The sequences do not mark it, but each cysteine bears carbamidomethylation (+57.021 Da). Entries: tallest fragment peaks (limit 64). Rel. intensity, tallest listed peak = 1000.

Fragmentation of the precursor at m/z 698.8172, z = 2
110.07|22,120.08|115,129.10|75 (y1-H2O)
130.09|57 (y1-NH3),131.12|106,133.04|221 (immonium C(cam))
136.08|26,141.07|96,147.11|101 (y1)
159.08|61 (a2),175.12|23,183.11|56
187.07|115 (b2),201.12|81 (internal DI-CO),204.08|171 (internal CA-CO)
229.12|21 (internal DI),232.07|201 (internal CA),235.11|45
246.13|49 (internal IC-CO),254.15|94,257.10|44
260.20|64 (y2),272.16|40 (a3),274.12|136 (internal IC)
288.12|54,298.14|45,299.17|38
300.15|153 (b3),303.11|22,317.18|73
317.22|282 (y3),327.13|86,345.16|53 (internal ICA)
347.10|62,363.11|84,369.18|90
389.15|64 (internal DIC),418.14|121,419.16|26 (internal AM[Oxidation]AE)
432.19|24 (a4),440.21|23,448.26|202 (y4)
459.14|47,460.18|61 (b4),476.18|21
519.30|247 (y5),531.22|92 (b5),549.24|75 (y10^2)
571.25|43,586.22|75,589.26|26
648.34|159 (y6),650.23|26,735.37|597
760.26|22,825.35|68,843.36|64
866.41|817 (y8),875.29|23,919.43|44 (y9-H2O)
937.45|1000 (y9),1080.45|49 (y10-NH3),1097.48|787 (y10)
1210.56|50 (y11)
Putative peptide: ADICAM[Oxidation]AEAMGLK
Confidence: 0.99
Modifications: oxidation on M6
Elemental formula: C56H97N15O20S3
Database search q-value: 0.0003

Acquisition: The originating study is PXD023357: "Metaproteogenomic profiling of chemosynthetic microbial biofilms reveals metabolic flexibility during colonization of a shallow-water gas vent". enzyme=trypsin.